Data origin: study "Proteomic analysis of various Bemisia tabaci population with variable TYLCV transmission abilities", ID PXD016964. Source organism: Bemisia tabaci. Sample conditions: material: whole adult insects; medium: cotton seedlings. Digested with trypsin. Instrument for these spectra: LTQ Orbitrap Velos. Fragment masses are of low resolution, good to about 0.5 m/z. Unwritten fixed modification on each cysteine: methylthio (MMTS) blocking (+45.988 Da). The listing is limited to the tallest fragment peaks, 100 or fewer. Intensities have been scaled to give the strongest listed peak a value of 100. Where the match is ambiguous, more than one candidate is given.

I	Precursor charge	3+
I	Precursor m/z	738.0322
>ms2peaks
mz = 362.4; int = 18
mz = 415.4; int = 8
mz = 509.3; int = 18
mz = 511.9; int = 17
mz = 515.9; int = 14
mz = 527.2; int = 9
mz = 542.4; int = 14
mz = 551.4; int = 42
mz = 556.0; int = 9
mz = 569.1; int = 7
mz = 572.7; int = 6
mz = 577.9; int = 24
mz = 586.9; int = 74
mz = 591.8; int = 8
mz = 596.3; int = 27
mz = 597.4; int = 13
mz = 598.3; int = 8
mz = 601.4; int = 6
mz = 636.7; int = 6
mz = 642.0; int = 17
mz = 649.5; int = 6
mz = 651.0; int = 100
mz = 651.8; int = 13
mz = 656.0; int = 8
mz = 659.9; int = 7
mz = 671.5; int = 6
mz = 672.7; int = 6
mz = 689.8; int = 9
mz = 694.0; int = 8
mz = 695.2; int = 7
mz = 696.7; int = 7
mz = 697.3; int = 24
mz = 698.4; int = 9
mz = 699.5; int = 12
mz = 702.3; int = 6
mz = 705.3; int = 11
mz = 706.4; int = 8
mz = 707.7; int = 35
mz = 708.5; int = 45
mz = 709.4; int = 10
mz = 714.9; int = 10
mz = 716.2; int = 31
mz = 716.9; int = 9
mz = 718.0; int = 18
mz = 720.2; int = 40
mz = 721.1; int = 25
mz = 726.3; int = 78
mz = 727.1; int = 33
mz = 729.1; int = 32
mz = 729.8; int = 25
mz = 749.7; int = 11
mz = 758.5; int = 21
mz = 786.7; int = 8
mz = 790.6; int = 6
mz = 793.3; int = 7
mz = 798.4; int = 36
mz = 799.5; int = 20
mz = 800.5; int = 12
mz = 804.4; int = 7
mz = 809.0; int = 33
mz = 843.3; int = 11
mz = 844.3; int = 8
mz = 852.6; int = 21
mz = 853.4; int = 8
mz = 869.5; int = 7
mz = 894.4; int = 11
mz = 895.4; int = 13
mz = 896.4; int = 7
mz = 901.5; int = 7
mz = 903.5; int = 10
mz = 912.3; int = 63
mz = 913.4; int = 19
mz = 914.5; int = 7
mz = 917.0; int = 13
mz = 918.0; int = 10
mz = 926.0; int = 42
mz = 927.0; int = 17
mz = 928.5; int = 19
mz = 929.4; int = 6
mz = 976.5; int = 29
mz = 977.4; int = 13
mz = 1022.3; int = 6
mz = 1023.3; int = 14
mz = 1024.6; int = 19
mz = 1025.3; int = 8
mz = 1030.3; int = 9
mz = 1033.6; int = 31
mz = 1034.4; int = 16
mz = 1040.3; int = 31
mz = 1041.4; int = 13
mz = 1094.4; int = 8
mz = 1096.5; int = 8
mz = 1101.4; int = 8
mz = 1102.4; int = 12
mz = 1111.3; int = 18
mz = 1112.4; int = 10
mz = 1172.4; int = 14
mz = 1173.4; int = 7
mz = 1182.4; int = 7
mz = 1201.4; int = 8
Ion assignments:
651.0  b12^2
586.9  b11^2
912.3  y8
551.4  b10^2
926.0  b17^2
798.4  y7
707.7  b13^2
809.0  b15^2
1033.6  b19^2
976.5  b18^2
596.3  y5
577.9  b11-H2O^2
697.3  y6
758.5  b14^2
852.6  b16^2
799.5  y7 13C
1024.6  b19-H2O^2
913.4  y8 13C
509.3  y4
542.4  b10-H2O^2
515.9  b9^2
895.4  y8-NH3
597.4  y5 13C
894.4  y8-H2O
843.3  y16^2 or b16-H2O^2
698.4  y6 13C
527.2  b4
591.8  y11^2
901.5  b8
896.4  y8-NH3 13C
Call: RKLEASSEEAAQNTTSFTNK (near certain)
Modifications: none
Monoisotopic mass: 2211.0768 Da
Matched intensity: 46%
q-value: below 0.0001
Organism: Bemisia tabaci
Observed mass: 2211.075 Da